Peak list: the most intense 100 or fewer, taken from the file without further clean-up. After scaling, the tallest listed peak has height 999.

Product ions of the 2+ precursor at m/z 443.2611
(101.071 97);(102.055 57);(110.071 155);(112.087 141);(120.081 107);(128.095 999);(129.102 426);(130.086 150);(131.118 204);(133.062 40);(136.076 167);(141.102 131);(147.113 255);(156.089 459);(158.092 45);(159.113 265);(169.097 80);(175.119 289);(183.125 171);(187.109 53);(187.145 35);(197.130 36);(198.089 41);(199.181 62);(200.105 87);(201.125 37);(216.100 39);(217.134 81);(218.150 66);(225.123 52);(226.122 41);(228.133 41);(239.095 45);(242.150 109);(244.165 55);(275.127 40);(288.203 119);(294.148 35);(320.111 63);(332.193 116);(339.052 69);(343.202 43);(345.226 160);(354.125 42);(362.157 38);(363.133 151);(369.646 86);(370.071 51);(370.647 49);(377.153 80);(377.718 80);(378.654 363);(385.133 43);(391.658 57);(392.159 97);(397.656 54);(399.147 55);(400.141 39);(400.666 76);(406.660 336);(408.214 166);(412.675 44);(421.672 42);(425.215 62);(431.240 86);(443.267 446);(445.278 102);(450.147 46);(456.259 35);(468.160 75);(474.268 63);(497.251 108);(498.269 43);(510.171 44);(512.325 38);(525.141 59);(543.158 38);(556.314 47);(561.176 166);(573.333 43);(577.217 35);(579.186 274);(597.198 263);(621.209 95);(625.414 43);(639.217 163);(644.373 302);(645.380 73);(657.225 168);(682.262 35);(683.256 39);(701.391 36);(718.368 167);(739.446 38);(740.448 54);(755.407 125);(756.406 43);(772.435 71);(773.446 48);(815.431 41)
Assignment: IQAQLNAK - good
Mods: none
Theoretical neutral mass: 884.5080 Da
Backbone bonds with an ion: 7 of 7
From protein: MICOS complex subunit MIC19 (101739222, A0A8R2AIC7)
Protein's organism: Bombyx mori
Order not shown by the fragments: none
Labelled peaks:
mz,ion
101.07,imm Q
129.10,y1-H2O
130.09,y1-NH3
147.11,y1
201.13,y2-NH3
218.15,y2
225.12,b2-NH3
242.15,b2
332.19,y3
445.28,y4
556.31,y5-NH3
573.33,y5
644.37,y6
645.38,y6 isotope
755.41,y7-NH3
756.41,y7-NH3 isotope
772.44,y7

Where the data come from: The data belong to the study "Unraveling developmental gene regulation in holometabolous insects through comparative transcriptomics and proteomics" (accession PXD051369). organism=Bombyx mori. Experimental condition: material: whole animal; time: egg, freshly laid (white); stage: egg. Protease used: trypsin. Instrument = Orbitrap Exploris 480; fragmentation = HCD.